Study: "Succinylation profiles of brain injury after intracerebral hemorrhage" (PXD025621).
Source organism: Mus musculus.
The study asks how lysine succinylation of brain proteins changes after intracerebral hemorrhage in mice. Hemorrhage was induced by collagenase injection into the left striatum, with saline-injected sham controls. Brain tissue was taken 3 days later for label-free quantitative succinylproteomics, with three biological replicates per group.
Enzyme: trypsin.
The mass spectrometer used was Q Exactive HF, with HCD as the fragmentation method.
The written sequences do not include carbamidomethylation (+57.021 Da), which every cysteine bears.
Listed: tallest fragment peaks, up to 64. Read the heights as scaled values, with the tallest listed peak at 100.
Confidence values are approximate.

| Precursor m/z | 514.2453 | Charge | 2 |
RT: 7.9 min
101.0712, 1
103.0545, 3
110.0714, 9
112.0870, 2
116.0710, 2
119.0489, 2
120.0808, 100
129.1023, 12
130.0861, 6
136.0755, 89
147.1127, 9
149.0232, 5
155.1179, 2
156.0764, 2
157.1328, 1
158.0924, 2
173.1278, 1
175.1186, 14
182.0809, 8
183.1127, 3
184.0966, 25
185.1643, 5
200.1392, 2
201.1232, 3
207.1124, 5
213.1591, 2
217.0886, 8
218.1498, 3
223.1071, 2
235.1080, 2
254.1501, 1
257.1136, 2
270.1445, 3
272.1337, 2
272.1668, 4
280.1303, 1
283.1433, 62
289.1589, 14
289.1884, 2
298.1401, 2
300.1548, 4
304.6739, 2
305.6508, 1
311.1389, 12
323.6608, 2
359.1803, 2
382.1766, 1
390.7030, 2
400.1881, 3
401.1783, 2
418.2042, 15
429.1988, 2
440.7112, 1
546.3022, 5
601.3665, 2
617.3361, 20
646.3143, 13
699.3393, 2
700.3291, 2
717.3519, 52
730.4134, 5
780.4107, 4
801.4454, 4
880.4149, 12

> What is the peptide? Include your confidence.
FYAK[+100.0160]ENR
ID confidence: 0.99

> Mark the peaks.
immonium F (120.0808); immonium Y (136.0755); a2 (283.1433); y5 (717.3519); y3 (418.2042); y2 (289.1589); y1 (175.1186); y4 (646.3143); b2 (311.1389); y6 (880.4149); internal YA-CO (207.1124); internal AK[+100.0160] (300.1548); y2-NH3 (272.1337); y1-NH3 (158.0924); internal AK[+100.0160]E (429.1988); immonium R-NH3 (112.0870); y5++ (359.1803); y5-NH3 (700.3291); y3-NH3 (401.1783); internal YA (235.1080); y4++ (323.6608); y5-H2O (699.3393); y6++ (440.7112); b3 (382.1766); b4++ (305.6508)

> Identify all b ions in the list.
b2, b3 and b4.

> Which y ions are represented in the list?
y1, y2, y3, y4, y5 and y6.

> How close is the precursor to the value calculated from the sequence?
Calc. m/z 514.2458, error -1.0 ppm.